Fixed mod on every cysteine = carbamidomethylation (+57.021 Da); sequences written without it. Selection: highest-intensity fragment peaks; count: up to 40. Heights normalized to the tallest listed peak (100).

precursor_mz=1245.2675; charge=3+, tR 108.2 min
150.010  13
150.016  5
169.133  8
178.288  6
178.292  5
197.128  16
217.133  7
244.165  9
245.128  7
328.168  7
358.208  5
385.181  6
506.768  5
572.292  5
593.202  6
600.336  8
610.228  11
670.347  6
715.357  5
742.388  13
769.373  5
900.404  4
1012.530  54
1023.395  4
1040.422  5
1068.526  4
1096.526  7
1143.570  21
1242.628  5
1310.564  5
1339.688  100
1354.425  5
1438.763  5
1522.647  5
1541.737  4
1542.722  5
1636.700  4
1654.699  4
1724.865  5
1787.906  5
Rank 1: MYSNNPFWNGVQTNPFLNGNVPVMPSLDELNPK
Est. probability: 90%
Formula: C168H249N43O50S2
Monoisotopic mass: 3732.7705 Da
Mass error: +2.7 ppm
Intensity explained: 78%
Cleavages seen: 12 of 32
Protein match: SH3 domain-binding protein 4 (SH3BP4, Q9P0V3)
Residues: 155-187
Taxon: Homo sapiens
Measured neutral mass: 3732.781 Da
Stretches of unproven order: M1-N5, P6-W8, N9-V11, Q12-N20, P25-L27, E29-L30, P32-K33
Ion assignments: {"1339.688": "y(12)", "1012.530": "y(9)", "1143.570": "y(10)", "197.128": "VP internal", "610.228": "b(5)", "244.165": "y(2)", "169.133": "VP-CO internal", "600.336": "y(5)", "245.128": "PF internal", "217.133": "PF-CO internal", "328.168": "PVM internal", "670.347": "y(12)²⁺", "385.181": "NGNV internal", "593.202": "b(5)-NH3", "358.208": "y(3)", "1242.628": "y(11)", "1040.422": "b(8)", "506.768": "y(9)²⁺", "572.292": "y(10)²⁺", "1522.647": "b(13)-NH3", "1310.564": "b(11)", "1438.763": "y(13)", "715.357": "y(6)", "1023.395": "b(8)-NH3", "1636.700": "b(14)-NH3"}

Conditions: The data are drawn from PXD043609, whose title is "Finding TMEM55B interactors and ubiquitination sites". The biological material was derived from Homo sapiens. Sample conditions: strain: U2OS; material: cells; genotype: overexpression of TMEM55B-GFP; extract: GFP immunoprecipitation, gel bands. The enzyme used for digestion was trypsin. How were the spectra acquired? On Orbitrap Fusion Lumos, using HCD.